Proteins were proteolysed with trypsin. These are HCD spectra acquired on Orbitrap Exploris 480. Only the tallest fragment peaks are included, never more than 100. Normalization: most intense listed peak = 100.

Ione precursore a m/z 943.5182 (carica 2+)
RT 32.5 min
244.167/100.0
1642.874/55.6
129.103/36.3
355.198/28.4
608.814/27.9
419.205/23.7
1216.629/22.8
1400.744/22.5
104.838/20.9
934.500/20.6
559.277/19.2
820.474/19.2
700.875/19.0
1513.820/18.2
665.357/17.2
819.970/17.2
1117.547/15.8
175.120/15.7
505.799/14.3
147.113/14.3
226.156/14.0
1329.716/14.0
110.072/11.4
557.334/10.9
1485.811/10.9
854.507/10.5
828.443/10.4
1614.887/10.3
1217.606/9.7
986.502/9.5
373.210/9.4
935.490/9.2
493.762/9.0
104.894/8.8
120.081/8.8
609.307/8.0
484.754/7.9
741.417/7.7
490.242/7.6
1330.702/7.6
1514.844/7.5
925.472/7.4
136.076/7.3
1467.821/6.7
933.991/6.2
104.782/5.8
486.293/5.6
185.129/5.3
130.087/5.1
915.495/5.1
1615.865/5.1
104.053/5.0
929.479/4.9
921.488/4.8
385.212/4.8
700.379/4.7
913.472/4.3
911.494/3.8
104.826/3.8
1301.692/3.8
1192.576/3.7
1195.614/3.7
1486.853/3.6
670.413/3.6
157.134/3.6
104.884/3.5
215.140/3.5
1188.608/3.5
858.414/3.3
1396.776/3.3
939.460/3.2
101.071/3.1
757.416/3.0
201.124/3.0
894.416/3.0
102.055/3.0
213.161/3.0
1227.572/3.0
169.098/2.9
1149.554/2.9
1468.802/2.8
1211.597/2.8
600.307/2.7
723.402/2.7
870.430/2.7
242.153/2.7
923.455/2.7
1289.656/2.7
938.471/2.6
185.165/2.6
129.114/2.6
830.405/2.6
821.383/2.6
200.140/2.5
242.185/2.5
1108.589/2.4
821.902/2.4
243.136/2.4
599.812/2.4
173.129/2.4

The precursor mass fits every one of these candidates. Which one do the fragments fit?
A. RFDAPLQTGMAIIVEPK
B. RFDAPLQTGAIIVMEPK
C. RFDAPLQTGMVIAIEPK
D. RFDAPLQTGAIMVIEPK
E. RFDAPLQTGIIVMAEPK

The answer is RFDAPLQTGMVIAIEPK, option C. Matching the b and y ions to the spectrum gives 18 for A, 15 for B, 26 for C, 19 for D and 15 for E.

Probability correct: 0.99
Matched peaks:
101.071: imm(Q)
102.055: imm(E)
104.053: imm(M)
120.081: imm(F)
129.103: y1-H2O
129.114: a1
130.087: y1-NH3
147.113: y1
157.134: int IA-CO
169.098: int AP
185.129: int IA
185.165: int VI-CO
213.161: int VI
215.140: int IE-CO
226.156: y2-H2O
242.153: int LQ
243.136: int IE
244.167: y2
355.198: y3-H2O
373.210: y3
419.205: b3
484.754: b9-H2O++
486.293: y4
490.242: b4
493.762: b9++
557.334: y5
559.277: b10++
599.812: b11-H2O++
600.307: b11-NH3++
608.814: b11++
665.357: b12++
670.413: y6
700.379: b6
700.875: b13++
757.416: b14++
828.443: b7
929.479: b8
934.500: prec-H2O++
986.502: b9
1117.547: b10
1216.629: b11
1329.716: b12
1396.776: y13
1400.744: b13
1467.821: y14
1513.820: b14
1642.874: b15